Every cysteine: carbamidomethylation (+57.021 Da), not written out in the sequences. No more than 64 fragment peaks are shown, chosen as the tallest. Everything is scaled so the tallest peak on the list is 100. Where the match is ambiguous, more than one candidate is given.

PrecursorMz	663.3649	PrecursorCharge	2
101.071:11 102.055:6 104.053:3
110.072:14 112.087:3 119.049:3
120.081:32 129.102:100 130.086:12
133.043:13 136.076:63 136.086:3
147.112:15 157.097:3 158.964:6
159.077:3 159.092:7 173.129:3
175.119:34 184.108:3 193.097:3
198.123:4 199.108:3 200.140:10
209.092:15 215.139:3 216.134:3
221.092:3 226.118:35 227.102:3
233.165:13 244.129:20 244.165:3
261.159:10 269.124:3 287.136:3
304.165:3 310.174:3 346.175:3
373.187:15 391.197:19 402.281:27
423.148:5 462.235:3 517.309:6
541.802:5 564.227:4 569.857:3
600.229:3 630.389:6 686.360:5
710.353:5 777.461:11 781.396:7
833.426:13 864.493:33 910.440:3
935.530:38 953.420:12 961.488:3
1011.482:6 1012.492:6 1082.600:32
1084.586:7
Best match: N(deam)KFASFIDKVR - near certain, 99%
PTMs: deamidation on N1
Molecular formula: C61H96N16O17
Theoretical neutral mass: 1324.7139 Da
Precursor mass error: +1.0 ppm
Residues whose order the peaks leave open: N1-K2, K9-V10
Fragment matches:
* 935.530 = y8
* 226.118 = b2-H2O
* 175.119 = y1
* 864.493 = y7
* 120.081 = F immonium
* 1082.600 = y9
* 402.281 = y3
* 244.129 = b2
* 391.197 = b3
* 373.187 = b3-H2O
* 233.165 = internal FI-CO
* 777.461 = y6
* 261.159 = internal FI
* 517.309 = y4
* 630.389 = y5
* 541.802 = y9^2
* 216.134 = a2
* 462.235 = b4
* 159.077 = internal AS
* 112.087 = R-NH3 immonium
* 227.102 = b2-NH3

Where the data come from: Material from Homo sapiens was analysed. Sample conditions: material: lung tissue; clinical group: lung squamous cell carcinoma tumor; method: label-free LC-MS/MS, Q Exactive, basic reversed-phase fractionation; fraction: bRPLC fraction 12. The fragments were produced by HCD.